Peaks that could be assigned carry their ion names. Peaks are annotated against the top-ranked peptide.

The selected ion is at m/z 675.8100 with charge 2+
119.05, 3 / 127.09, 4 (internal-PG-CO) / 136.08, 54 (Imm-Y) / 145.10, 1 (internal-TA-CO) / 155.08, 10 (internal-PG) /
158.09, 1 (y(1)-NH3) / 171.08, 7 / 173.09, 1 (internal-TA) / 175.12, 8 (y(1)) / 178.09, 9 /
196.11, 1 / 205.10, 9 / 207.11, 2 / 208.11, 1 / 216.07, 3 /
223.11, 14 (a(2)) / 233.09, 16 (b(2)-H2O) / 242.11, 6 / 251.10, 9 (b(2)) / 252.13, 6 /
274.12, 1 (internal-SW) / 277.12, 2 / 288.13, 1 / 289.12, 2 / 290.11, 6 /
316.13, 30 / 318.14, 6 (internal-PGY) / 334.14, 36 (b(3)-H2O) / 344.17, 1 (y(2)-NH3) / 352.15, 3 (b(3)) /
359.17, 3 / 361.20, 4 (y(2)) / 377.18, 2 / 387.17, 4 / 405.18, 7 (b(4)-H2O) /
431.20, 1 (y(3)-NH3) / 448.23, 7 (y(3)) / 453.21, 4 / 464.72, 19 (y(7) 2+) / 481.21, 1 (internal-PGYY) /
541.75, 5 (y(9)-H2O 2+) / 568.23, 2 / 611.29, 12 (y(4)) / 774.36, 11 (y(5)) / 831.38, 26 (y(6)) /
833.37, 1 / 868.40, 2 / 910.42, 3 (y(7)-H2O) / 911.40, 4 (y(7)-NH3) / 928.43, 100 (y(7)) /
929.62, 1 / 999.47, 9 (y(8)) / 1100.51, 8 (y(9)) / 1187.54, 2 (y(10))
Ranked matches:
#1 YSTAPGYYSWR	very strong, 99%
Chemical formula: C64H83N15O18
Cleavages seen: 10 of 10
From protein: Caspase-3 (CASP3, P42574)
Residues: 197-207

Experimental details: The sample comes from Homo sapiens. Fragmentation method: HCD.